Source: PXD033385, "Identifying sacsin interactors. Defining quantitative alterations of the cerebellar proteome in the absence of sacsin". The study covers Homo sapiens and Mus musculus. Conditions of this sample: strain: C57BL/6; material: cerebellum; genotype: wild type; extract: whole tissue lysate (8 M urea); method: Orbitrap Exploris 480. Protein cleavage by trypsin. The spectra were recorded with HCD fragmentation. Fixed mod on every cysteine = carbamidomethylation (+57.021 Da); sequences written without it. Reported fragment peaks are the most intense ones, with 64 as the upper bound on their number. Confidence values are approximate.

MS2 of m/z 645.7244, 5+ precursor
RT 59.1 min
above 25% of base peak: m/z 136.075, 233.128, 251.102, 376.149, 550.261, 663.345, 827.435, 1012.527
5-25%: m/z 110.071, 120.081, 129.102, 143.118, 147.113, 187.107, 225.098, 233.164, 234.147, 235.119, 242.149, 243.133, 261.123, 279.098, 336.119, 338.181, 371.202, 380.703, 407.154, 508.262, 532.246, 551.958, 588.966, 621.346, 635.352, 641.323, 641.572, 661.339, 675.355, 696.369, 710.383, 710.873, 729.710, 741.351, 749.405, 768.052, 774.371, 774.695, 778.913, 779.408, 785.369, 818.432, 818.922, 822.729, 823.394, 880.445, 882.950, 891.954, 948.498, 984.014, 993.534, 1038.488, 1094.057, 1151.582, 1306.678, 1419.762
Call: HSLPDLPYDYGALEPHINAQIMQLHHSK
Certainty: 99%
Alternatives: none
Bond coverage: 23 of 27 | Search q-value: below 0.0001
Matched peaks:
m/z 110.071: imm. H
m/z 129.102: y1-H2O
m/z 136.075: imm. Y
m/z 147.113: y1
m/z 225.098: b2
m/z 233.128: internal PY-CO
m/z 234.147: y2
m/z 235.119: internal PH
m/z 242.149: internal QI
m/z 243.133: internal LE
m/z 251.102: internal YD-CO
m/z 261.123: internal PY
m/z 279.098: internal YD
m/z 336.119: internal DYG
m/z 338.181: b3
m/z 371.202: y3
m/z 376.149: internal PYD
m/z 380.703: b7 2+
m/z 407.154: internal DYGA
m/z 508.262: y4
m/z 532.246: b5-H2O
m/z 550.261: b5
m/z 551.958: y14 3+
m/z 621.346: y5
m/z 635.352: a6
m/z 661.339: internal PHINAQ
m/z 663.345: b6
m/z 675.355: y18 3+
m/z 710.383: y12 2+
m/z 729.710: y19 3+
m/z 749.405: y6
m/z 768.052: y20 3+
m/z 778.913: y13 2+
m/z 779.408: y13 2+ M+1
m/z 818.432: y14-H2O 2+
m/z 818.922: y14-NH3 2+
m/z 827.435: y14 2+
m/z 880.445: y7
m/z 882.950: y15-H2O 2+
m/z 891.954: y15 2+
m/z 948.498: y16 2+
m/z 984.014: y17 2+
m/z 993.534: y8
m/z 1012.527: y18 2+
m/z 1038.488: b9
m/z 1094.057: y19 2+
m/z 1151.582: y20 2+
m/z 1306.678: y11
m/z 1419.762: y12